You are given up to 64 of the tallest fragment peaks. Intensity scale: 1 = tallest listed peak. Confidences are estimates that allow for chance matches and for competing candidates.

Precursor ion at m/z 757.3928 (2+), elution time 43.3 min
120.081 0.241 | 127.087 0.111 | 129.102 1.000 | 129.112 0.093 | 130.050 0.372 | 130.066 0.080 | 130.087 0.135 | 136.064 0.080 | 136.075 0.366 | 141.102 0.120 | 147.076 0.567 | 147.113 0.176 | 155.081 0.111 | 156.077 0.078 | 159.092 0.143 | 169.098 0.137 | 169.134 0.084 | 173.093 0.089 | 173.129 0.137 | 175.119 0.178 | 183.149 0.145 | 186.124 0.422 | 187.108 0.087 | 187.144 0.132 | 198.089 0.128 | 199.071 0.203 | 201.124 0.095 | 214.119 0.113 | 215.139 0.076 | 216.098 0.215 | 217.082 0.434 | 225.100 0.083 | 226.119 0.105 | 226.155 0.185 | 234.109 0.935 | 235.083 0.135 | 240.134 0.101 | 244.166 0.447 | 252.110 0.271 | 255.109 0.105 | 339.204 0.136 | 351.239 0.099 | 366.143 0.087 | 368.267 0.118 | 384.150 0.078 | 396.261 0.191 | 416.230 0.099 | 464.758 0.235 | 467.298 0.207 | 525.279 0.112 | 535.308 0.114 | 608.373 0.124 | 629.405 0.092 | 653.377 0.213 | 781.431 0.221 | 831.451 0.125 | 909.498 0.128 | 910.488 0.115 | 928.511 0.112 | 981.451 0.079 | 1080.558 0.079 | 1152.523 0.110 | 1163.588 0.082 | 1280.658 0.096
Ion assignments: 147.076: y1, 234.109: y2, 186.124: b2, 396.261: b4, 467.298: b5, 653.377: b6, 781.431: b7, 909.498: b8, 1080.558: b10, 130.050: y1-NH3, 216.098: y2-H2O, 217.082: y2-NH3, 169.098: b2-NH3, 1163.588: b11-H2O, 368.267: a4, 339.204: internal GPIA, 159.092: immonium W
First choice: KGPIAWQQGNTVSQ, 0.99
Molecular formula: C66H104N20O21
Error: +1.7 ppm
Cleavages seen: 9 of 13
Neutral mass: 1512.771 Da
Order not shown by the fragments: K1-G2, P3-I4, G9-N10, T11-V12

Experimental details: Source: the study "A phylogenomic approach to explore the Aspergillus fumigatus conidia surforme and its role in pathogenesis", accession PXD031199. Sample details: material: conidial surface peptides (trypsin shaving); medium: potato dextrose agar. The sample was digested using trypsin. Tandem mass spectra were obtained on Q Exactive HF.